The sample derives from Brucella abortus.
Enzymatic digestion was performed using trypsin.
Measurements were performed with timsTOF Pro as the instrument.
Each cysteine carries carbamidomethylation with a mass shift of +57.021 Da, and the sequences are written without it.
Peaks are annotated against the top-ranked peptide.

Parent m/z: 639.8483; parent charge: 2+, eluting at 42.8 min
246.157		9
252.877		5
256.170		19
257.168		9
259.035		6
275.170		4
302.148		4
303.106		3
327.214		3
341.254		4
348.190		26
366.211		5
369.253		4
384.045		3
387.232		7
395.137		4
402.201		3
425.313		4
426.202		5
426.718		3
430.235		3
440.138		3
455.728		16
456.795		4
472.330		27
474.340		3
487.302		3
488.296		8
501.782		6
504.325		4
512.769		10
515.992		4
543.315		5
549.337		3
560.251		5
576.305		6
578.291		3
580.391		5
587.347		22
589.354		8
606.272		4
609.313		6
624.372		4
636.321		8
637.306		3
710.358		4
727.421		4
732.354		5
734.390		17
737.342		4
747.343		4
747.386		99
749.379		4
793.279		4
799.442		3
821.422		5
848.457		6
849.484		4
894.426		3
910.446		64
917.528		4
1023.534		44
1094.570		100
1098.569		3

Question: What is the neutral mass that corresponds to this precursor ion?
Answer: 1277.682 Da, the result of (m/z minus 1.00728) times 2.

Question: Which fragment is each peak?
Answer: y2+ at 246.157 | b3+ at 256.170 | a4+ at 341.254 | int. ALY at 348.190 | b4+ at 369.253 | y7++ at 455.728 | y4+ at 472.330 | y5+ at 587.347 | y6+ at 747.386 | y7+ at 910.446 | y8+ at 1023.534 | y9+ at 1094.570

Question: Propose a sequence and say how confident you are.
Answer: AIALYCDLIAR
Conf.: confident

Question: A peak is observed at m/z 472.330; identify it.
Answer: It is y4+ at m/z 472.330: the last 4 residues (LIAR), charge 1+.

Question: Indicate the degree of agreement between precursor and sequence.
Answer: Compared with the calculated m/z (639.8474), the error amounts to +1.4 ppm.

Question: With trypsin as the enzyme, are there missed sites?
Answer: None present.

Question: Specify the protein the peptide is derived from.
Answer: Small ribosomal subunit protein uS2 (rpsB, Q57CX7), residues 210 to 220.